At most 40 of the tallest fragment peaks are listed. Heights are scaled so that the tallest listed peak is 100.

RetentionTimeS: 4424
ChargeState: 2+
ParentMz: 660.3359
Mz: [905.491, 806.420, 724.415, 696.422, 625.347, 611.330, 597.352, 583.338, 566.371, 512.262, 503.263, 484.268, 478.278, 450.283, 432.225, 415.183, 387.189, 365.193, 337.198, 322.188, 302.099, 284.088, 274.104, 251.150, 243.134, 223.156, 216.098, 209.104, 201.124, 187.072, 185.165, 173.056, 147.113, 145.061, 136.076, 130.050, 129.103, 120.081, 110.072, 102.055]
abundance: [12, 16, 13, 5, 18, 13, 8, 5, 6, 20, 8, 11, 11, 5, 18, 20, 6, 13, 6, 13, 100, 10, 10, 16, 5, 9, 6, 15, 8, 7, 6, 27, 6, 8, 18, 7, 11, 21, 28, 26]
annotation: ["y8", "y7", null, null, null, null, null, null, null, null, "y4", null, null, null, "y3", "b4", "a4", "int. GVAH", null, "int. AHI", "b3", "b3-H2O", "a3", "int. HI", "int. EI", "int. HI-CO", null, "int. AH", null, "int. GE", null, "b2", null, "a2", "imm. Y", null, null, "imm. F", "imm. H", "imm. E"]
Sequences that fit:
- DGEIVFGVAHIY (confidence 99%)
PTMs: none
Chemical formula: C62H90N14O18
Intensity explained: 71%
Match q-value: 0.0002
Protein match: Small ribosomal subunit protein uS11A (RpS14a, C0HKA0)
Location: 23-34
Protein's organism: Drosophila melanogaster
Precursor neutral mass: 1318.657 Da
Peptide ends: one end was not made by the enzyme

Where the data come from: Material from Drosophila melanogaster was analysed. The sample was digested using trypsin. Instrument: Q Exactive; fragmentation: HCD.